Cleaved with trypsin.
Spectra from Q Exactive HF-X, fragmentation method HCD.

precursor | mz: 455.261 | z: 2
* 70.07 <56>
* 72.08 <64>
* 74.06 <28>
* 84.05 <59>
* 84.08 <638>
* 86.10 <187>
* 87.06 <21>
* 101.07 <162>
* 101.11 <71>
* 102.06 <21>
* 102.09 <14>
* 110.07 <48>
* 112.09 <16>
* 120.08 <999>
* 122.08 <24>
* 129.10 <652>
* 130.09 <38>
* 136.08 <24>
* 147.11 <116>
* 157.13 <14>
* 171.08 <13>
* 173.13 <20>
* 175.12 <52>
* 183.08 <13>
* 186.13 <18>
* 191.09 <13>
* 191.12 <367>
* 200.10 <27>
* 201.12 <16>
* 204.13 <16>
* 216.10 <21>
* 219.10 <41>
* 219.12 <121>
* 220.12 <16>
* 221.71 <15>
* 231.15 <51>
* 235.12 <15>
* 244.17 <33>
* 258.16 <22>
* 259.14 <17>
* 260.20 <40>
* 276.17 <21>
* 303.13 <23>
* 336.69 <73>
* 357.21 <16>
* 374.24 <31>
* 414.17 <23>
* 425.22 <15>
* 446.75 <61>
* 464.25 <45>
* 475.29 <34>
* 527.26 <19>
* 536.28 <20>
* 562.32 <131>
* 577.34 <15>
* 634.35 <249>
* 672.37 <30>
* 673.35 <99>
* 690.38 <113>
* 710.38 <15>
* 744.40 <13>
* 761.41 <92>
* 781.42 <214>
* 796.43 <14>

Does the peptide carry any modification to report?
No modifications to list.

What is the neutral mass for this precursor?
From (m/z − 1.00728) × 2 we get 908.507 Da.

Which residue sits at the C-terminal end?
R (arginine).

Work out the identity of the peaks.
- 175.12: y1 +R
- 464.25: y4 +TTS
- 577.34: y5 +L
- 634.35: y6 +G
- 781.42: y7 +F
- 276.17: b2 +KF
- 258.16: b2-H2O
- 259.14: b2-NH3
- 101.11: a1
- 446.75: parent-NH3++
- 74.06: imm(T)
- 84.08: imm(K-NH3)
- 86.10: imm(L/I)
- 112.09: imm(R-NH3)
- 120.08: imm(F)

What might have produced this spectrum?
- KFGLTTSR, very high

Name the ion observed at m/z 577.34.
That's y5 at m/z 577.34, in other words the last 5 residues (LTTSR), charge 1+.

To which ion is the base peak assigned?
You are looking at imm(F) at m/z 120.08, which corresponds to the immonium ion of phenylalanine.

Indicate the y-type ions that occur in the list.
y1, y4, y5, y6 and y7.

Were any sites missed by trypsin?
1 missed: after K1.